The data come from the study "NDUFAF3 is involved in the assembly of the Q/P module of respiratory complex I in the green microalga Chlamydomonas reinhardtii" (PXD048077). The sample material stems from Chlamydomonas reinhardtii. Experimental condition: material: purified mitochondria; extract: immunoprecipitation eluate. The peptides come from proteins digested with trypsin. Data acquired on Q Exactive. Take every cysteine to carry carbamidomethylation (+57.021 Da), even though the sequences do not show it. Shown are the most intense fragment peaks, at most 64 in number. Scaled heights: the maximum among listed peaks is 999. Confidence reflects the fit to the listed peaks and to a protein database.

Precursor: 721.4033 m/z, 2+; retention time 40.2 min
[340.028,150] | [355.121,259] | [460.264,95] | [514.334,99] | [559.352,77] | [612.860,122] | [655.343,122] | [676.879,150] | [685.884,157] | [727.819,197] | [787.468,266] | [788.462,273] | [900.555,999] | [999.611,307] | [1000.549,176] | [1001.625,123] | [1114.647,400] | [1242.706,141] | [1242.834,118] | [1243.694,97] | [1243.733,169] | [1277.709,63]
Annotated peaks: 559.35 -> y5, 787.47 -> y7, 900.56 -> y8, 999.61 -> y9, 1114.65 -> y10, 1242.71 -> y11, 685.88 -> y12 2+, 655.34 -> b6, 612.86 -> y11-H2O 2+, 676.88 -> y12-H2O 2+
Matches:
1. AQQDVLVESLAIR | near certain, 99%
Modifications: none | Elemental formula: C62H108N18O21 | Precursor mass error: -1.1 ppm | Share of listed intensity explained: 60% | Bond coverage: 7 of 12 | Source protein: Uncharacterized protein (CHLRE_01g054950v5, A0A2K3E8B1) | Location: 124-136 | Observed mass: 1440.792 Da | Residues the ladder does not order: V7-E8, S9-R13